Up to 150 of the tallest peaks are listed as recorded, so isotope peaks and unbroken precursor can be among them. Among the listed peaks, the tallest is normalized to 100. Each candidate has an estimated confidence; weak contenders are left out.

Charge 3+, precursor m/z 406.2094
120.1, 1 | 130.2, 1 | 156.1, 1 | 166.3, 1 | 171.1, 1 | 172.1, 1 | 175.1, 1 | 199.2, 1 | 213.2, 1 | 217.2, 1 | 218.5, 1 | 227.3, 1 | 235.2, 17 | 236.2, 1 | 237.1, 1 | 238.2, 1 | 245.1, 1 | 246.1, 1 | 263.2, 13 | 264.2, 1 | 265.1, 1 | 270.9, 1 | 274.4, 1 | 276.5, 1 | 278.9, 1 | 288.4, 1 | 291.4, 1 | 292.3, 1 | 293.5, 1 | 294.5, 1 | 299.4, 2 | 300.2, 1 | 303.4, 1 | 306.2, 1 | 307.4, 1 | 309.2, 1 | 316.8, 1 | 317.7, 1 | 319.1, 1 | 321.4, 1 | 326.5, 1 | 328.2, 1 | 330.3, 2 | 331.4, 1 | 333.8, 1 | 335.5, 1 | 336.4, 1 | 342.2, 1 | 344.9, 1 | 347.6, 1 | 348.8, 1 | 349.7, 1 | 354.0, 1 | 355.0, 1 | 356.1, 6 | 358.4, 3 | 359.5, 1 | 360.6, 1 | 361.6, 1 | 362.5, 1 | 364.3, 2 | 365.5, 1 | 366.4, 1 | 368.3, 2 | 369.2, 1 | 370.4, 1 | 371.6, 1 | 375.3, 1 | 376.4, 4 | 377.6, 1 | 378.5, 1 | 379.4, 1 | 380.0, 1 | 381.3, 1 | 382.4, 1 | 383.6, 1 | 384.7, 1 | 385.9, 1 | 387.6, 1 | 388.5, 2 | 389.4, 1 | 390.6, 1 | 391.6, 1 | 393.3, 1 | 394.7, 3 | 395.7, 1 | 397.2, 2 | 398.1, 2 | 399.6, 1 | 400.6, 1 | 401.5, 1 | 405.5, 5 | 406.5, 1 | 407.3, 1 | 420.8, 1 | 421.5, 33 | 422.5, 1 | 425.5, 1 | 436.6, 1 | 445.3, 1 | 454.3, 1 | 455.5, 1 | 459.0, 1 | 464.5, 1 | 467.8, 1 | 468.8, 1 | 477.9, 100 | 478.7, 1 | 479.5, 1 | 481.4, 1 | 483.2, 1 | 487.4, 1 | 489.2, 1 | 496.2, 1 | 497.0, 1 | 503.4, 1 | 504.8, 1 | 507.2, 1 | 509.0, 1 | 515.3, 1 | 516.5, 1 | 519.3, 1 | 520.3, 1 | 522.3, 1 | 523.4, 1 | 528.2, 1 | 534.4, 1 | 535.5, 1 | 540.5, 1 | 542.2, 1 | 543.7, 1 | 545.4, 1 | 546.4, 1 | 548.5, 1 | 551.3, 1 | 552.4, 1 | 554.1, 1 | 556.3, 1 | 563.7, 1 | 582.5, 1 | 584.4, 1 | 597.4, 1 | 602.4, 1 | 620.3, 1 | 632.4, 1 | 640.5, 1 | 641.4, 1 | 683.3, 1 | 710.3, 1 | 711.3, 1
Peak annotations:
299.4	y5^2
356.1	y6^2 +I
421.5	y7^2 +M
477.9	y8^2 +L
263.2	b2 +DF
376.4	b3 +L
358.4	b3-18
235.2	a2
359.5	b3-18 iso1
377.6	b3 iso1
Interpretation: DFLMIGDHLR
Reliability: very likely
Close rivals: none in contention
Modifications: none; Chemical formula: C54H85N15O15S; Calculated monoisotopic mass: 1215.6070 Da; Mass error: -0.5 ppm; Explained intensity: 72%; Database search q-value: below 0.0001

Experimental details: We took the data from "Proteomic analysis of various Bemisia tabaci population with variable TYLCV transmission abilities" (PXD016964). Sample: Bemisia tabaci. Conditions of this sample: material: whole adult insects; medium: cotton seedlings. enzyme=trypsin. The instrument was LTQ Orbitrap Velos. Fragment masses are of low resolution, good to about 0.5 m/z.